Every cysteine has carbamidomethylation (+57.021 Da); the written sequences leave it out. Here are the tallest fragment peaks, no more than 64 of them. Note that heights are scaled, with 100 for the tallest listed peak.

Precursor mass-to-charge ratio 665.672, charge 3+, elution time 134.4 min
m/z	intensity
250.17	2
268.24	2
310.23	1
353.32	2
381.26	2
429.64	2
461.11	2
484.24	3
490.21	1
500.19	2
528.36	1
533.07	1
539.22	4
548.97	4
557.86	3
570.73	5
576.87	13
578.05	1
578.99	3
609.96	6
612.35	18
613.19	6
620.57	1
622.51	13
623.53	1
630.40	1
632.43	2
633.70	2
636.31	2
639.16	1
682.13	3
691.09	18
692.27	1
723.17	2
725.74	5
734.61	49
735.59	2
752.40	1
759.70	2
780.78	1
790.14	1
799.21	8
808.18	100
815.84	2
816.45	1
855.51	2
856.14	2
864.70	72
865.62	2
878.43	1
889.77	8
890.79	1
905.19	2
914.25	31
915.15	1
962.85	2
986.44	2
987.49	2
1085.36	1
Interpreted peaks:
  578.99 y10^2
  622.51 y11^2
  691.09 y12^2
  734.61 y13^2
  808.18 y14^2
  539.22 y14^3
  864.70 y15^2
  576.87 y15^3
  914.25 y16^2
  268.24 b3
  855.51 y15-H2O^2
  250.17 b3-H2O
  353.32 a4
Suggested sequence: APVIFSHSSAYSVCASRR [0.99]
Mods: only the fixed ones | Calculated mass: 1993.9792 Da | Explained intensity: 72% | Species: Homo sapiens

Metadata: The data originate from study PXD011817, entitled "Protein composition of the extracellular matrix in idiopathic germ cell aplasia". Sample species: Homo sapiens. OCT-embedded testis decellularized; ECM solubilized in urea/thiourea/CHAPS/Zwittergent, FASP tryptic digestion, C18 StageTip desalting; nanoLC (EasyLC) on LTQ-Orbitrap, label-free MaxQuant LFQ quantification. The peptides result from digestion with trypsin. Instrument = LTQ Orbitrap. Fragments were measured at unit resolution, so match them within 0.5 m/z.